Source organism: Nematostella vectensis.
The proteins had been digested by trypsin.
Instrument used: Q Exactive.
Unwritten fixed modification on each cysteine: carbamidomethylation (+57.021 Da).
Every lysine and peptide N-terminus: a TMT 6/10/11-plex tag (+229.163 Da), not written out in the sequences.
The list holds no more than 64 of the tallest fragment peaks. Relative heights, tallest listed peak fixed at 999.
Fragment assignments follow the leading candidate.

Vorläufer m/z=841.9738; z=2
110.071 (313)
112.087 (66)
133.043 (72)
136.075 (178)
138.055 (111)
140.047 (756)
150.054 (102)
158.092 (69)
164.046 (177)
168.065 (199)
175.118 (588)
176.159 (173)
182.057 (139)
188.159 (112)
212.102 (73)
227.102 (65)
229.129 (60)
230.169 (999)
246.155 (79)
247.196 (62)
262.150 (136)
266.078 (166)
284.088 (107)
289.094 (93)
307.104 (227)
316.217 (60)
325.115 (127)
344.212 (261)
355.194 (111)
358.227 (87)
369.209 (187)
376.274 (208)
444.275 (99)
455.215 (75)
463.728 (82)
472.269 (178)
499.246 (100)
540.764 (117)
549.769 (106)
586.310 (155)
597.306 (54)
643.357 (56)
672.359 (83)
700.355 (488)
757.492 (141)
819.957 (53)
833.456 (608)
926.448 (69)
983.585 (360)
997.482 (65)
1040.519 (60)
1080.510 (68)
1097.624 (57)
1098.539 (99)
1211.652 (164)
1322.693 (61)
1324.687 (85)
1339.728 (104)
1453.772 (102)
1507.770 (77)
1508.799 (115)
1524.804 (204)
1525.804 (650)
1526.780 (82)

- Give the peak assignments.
  175.12	y1+
246.16	y2+
757.49	y7+
983.59	y9+
1097.62	y10+
1339.73	y12+
344.21	b1+
472.27	b2+
586.31	b3+
700.36	b4+
926.45	b6+
997.48	b7+
1098.54	b8+
1324.69	b10+
158.09	y1-NH3+
229.13	y2-NH3+
1322.69	y12-NH3+
1080.51	b8-H2O+
316.22	a1+
444.28	a2+
672.36	a4+
833.46	prec-NH3++
112.09	imm. R-NH3
230.17	cleaved tag

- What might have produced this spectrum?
  NQNNPEATLLLAR 99%

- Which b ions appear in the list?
  b1, b2, b3, b4, b6, b7, b8 and b10.

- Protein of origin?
  Copper transport protein (NEMVEDRAFT_v1g215436, A7SPJ2), residues 51 to 63.

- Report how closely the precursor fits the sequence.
  Expected m/z 841.9730; deviation +1.0 ppm.

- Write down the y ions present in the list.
  y1, y2, y7, y9, y10 and y12.